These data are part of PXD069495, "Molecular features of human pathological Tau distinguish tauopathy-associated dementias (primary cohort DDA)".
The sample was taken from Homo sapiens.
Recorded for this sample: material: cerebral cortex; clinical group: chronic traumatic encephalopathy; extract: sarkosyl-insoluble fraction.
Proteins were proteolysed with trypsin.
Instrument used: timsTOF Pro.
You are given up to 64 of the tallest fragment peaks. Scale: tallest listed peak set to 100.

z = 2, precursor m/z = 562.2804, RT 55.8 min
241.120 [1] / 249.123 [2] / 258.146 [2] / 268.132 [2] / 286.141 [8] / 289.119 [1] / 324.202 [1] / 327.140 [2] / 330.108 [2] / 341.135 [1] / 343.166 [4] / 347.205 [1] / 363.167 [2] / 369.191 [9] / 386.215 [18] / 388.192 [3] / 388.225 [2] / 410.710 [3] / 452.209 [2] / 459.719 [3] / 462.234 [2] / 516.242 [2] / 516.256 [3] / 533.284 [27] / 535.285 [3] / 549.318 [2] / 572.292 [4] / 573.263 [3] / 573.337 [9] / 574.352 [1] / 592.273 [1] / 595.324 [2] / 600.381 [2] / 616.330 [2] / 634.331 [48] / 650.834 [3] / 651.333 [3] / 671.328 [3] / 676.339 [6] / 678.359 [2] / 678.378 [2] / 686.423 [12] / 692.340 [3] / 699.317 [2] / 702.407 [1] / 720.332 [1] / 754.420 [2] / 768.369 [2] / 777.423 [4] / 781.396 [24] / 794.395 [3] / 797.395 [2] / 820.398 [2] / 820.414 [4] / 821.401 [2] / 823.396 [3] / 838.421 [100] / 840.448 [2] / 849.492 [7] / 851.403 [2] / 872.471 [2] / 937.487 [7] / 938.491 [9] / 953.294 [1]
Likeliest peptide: DAVGFTFPNR
How sure: 0.99
Alternatives: n/a
Modifications: none; Formula: C51H74N14O15; Monoisotopic mass: 1122.5458 Da; Bond coverage: 6 of 9; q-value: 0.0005; Protein: Neurochondrin (NCDN, Q9UBB6); Precursor neutral mass: 1122.546 Da; Specificity: one end was not made by the enzyme
Fragment matches:
m/z 386.215: y3
m/z 533.284: y4
m/z 634.331: y5
m/z 781.396: y6
m/z 838.421: y7
m/z 937.487: y8
m/z 286.141: b3
m/z 343.166: b4
m/z 369.191: y3-17
m/z 516.256: y4-17
m/z 820.414: y7-18
m/z 821.401: y7-17
m/z 410.710: y7-18^2
m/z 268.132: b3-18
m/z 573.263: b6-18
m/z 720.332: b7-18
m/z 258.146: a3
m/z 249.123: internal-FT
m/z 938.491: y8+i